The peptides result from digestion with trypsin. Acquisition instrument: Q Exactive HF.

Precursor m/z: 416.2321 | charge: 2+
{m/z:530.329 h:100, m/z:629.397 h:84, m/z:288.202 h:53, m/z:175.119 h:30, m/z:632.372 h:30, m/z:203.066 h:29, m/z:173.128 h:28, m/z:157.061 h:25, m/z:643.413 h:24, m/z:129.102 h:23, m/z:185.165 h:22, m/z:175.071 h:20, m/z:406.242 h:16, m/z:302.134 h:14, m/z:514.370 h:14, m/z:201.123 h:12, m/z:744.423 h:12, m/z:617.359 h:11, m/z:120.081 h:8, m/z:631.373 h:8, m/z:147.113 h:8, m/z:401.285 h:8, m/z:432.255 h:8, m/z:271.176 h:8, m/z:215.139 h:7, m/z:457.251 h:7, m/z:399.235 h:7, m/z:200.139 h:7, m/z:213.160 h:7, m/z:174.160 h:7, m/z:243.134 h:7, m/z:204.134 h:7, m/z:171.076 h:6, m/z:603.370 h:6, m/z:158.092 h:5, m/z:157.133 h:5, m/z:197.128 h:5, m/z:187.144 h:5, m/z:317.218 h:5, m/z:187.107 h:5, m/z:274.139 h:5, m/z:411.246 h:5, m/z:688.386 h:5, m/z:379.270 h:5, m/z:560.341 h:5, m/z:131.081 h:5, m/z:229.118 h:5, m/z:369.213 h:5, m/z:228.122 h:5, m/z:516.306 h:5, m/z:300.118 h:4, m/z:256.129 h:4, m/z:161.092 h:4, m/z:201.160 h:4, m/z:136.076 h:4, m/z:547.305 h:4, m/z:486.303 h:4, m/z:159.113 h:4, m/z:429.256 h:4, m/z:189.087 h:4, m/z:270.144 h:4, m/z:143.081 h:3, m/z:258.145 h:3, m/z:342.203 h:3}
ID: SDVIEIR
Certainty: 70%
Observed mass: 830.450 Da
Peak identities:
| m/z | ion |
|---|---|
| 530.33 | y4 |
| 629.40 | y5 |
| 288.20 | y2 |
| 175.12 | y1 |
| 203.07 | b2 |
| 185.17 | internal VI-28 |
| 175.07 | a2 |
| 302.13 | b3 |
| 744.42 | y6 |
| 271.18 | y2-17 |
| 215.14 | internal IE-28 |
| 399.24 | y3-18 |
| 213.16 | internal VI |
| 243.13 | internal IE |
| 158.09 | y1-17 |
| 274.14 | a3 |
| 342.20 | internal VIE |